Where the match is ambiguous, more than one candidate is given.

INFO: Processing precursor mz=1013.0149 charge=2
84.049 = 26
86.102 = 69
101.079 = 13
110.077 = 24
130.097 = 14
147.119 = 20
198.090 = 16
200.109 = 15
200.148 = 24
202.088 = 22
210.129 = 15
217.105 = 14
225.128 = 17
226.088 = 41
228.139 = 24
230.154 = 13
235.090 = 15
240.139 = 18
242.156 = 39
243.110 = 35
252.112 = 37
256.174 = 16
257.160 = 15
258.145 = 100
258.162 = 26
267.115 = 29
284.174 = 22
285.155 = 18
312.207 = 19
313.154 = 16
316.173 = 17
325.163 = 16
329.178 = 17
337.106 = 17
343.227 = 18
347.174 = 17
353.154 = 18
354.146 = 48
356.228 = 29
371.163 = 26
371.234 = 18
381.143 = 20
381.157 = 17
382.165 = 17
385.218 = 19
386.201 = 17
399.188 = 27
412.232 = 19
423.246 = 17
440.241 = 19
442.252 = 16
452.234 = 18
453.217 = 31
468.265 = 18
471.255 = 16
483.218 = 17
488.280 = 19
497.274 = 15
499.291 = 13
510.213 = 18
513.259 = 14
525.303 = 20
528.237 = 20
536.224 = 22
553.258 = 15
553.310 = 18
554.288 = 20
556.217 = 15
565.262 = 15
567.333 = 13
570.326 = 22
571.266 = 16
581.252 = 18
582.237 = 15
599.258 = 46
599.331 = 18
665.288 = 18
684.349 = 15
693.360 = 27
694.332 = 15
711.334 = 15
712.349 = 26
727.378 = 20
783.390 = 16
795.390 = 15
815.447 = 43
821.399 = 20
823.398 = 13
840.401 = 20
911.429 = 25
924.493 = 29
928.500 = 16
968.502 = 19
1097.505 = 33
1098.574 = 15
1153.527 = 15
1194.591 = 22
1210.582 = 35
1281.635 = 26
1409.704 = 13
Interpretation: SGIIQAFNHEIAQQNQVK
Probability correct: 99%
Formula: C88H141N27O28; Mass error: -14.2 ppm; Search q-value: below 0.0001; Precursor neutral mass: 2024.015 Da; Residues the ladder does not order: S1-I3, F7-N8, N15-K18
Annotation:
y4	488.28
y7	815.45
y8	928.50
y10	1194.59
b3	258.15
b4	371.23
b5	499.29
b6	570.33
b9	968.50
b10	1097.51
b11	1210.58
b12	1281.64
b13	1409.70
y3-H2O	356.23
y4-NH3	471.26
y5-NH3	599.33
y6-NH3	727.38
b3-H2O	240.14
b6-NH3	553.31
a3	230.15
a4	343.23
int. QAF	347.17
int. QQN	371.16
int. NHE	381.14

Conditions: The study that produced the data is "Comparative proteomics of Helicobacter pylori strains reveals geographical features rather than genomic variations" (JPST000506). Sample conditions: organism: Helicobacter pylori. Proteolysis: trypsin.